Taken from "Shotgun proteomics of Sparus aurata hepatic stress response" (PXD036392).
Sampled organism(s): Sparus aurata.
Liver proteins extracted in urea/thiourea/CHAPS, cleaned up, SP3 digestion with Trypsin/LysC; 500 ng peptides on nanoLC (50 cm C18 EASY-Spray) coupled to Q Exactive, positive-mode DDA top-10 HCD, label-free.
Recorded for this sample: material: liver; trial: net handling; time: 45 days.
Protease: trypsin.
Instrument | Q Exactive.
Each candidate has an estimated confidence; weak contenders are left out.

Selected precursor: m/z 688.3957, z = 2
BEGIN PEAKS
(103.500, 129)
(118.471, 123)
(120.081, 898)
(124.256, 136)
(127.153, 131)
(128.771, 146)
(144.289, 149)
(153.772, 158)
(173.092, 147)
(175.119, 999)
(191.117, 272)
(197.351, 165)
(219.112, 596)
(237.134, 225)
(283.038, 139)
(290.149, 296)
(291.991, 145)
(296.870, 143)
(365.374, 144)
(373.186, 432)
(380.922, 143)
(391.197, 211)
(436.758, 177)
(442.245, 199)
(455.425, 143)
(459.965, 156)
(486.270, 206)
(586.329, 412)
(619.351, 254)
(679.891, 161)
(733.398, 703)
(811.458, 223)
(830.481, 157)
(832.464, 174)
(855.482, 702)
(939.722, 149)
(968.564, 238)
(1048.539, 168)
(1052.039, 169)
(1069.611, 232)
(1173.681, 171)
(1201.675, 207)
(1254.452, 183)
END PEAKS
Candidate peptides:
1. FAATIPRPFTVR (0.99)
Modified residues: none
Share of listed intensity explained: 54%
Backbone bonds with an ion: 6 of 11
Taxon: Sparus aurata
Stretches of unproven order: F1-A2, P6-R7, P8-V11
Peak identities:
175.119: y_1
120.081: imm F
855.482: y_7-NH3
219.112: b_2
373.186: b_4-H2O
290.149: b_3
191.117: a_2
619.351: y_5
968.564: y_8-NH3
1069.611: y_9-NH3
391.197: b_4
1201.675: b_11
486.270: b_5-H2O
436.758: y_7++
1173.681: a_11
173.092: int. AT